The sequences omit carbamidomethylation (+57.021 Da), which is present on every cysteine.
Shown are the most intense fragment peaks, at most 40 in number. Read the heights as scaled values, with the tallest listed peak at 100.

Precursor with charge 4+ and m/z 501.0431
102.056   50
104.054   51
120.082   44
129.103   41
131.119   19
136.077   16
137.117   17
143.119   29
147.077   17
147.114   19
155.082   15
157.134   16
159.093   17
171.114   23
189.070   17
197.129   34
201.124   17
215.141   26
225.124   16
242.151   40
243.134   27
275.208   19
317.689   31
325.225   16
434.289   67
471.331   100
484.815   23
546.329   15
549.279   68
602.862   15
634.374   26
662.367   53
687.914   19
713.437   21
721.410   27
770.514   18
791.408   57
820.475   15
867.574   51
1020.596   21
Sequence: FRSTGLELETPSLVPVKK
Confidence: confident, 99%
Modifications: none | Formula: C91H153N23O27 | Theoretical neutral mass: 2000.1306 Da | Precursor mass error: +6.3 ppm | Bonds covered: 9 of 17 | Protein match: Serine/threonine-protein phosphatase 1 regulatory subunit 10 (PPP1R10, Q96QC0) | Position in protein: 208-225 | Observed mass: 2000.143 Da
Annotated peaks: 102.056 = Imm-E, 120.082 = Imm-F, 129.103 = y1-H2O, 143.119 = internal GL-CO, 147.114 = y1, 171.114 = internal GL, 197.129 = internal VP, 201.124 = internal SL, 215.141 = internal LE-CO, 225.124 = internal LE-H2O, 243.134 = internal LE, 275.208 = y2, 325.225 = internal PVK, 434.289 = y8++, 471.331 = y4, 484.815 = y9++, 549.279 = b5, 634.374 = a6, 662.367 = b6, 770.514 = y7, 791.408 = b7, 867.574 = y8

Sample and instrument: The sample was sourced from Homo sapiens. Sample conditions: extract: whole proteome; method: triplex SILAC (light/medium/heavy), basic reversed-phase fractionation, Q Exactive; silac mix: light DMSO, medium lenalidomide 1 uM, heavy lenalidomide 10 uM; fraction: 16. Digested with trypsin. The fragments were produced by HCD.